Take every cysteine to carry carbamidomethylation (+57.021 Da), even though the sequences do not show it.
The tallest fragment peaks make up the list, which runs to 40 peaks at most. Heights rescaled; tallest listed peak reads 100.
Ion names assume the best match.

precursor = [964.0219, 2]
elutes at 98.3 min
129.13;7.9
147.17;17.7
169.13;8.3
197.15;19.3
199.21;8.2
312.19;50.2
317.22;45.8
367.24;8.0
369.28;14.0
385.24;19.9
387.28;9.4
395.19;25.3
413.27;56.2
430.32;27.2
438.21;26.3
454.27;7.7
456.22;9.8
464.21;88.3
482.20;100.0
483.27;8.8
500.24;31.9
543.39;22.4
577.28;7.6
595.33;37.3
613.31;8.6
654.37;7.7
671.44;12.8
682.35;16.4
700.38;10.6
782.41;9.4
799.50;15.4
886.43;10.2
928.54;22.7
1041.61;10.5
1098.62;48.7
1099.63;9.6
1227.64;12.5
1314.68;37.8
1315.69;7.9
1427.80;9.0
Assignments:
y1 +K	147.17
y3 +GL	317.22
y4 +L	430.32
y5 +L	543.39
y6 +Q	671.44
y7 +Q	799.50
y8 +E	928.54
y9 +L	1041.61
y10 +G	1098.62
y11 +E	1227.64
y12 +S	1314.68
y13 +L	1427.80
b2 +[Delta:H(2)C(2)]-LG	197.15
b3 +D	312.19
b4 +T	413.27
b5 +S	500.24
b6 +L	613.31
b7 +S	700.38
b9 +EG	886.43
y1-H2O	129.13
y6-NH3	654.37
y7-NH3	782.41
b4-H2O	395.19
b5-H2O	482.20
b6-H2O	595.33
b7-H2O	682.35
a2	169.13
a4	385.24
b5-H2O+i	483.27
y10+i	1099.63
y12+i	1315.69
Peptide: [Delta:H(2)C(2)]-LGDTSLSEGLEQQLLGLK - 0.90
Precursor error: -0.9 ppm
Intensity explained: 80%
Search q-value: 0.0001
Order taken from the database: L1-G2, G16-L17

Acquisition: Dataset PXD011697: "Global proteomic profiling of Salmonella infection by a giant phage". Sample organism: Salmonella phage SPN3US. Conditions of this sample: material: cells; medium: M9CA medium with glucose. Protease used: trypsin. The spectra were recorded on Orbitrap Fusion Lumos. Fragment m/z values are accurate only to about 0.5.